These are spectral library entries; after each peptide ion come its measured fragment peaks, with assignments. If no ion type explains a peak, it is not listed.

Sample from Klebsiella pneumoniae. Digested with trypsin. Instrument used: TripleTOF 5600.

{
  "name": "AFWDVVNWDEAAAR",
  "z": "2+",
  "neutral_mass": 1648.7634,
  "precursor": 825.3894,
  "productMz": [120.081, 158.093, 159.092, 175.119, 191.118, 219.113, 302.114, 334.155, 388.230, 449.182, 517.276, 520.220, 632.296, 818.381, 915.399, 932.421, 1031.492, 1130.557, 1245.590],
  "I": [577, 62, 1000, 377, 488, 252, 520, 65, 297, 212, 497, 212, 246, 315, 116, 666, 751, 247, 295],
  "assignment": ["immonium F", "y1-NH3+", "immonium W", "y1+", "a2+", "b2+", "internal WD", "internal FW", "y4+", "internal FWD", "y5+", "b4+", "y6+", "y7+", "y8-NH3+", "y8+", "y9+", "y10+", "y11+"]
}
Reliability: 99%

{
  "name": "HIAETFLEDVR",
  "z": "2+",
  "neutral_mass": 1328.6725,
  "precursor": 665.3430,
  "productMz": [86.095, 274.187, 304.174, 778.420, 879.450, 1008.502, 1079.551, 1192.602],
  "I": [320, 1000, 370, 148, 197, 99, 644, 123],
  "assignment": ["immonium L/I", "y2+", "b3-H2O+", "y6+", "y7+", "y8+", "y9+", "y10+"]
}
Reliability: 99%

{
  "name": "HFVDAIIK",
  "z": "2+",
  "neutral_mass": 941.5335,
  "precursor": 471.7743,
  "productMz": [72.081, 84.081, 86.097, 110.072, 120.081, 129.102, 130.086, 147.113, 257.139, 260.197, 285.134, 300.154, 362.171, 366.191, 384.204, 399.223, 433.207, 499.230, 570.263],
  "I": [119, 280, 1000, 810, 96, 302, 326, 383, 256, 89, 255, 38, 33, 45, 32, 27, 37, 30, 98],
  "assignment": ["immonium V", "immonium K-NH3", "immonium L/I", "immonium H", "immonium F", "y1-H2O+", "y1-NH3+", "y1+", "a2+", "y2+", "b2+", "internal DAI", "internal FVD", "b3-H2O+", "b3+", "internal VDAI", "internal FVDA", "b4+", "b5+"]
}
Reliability: 99%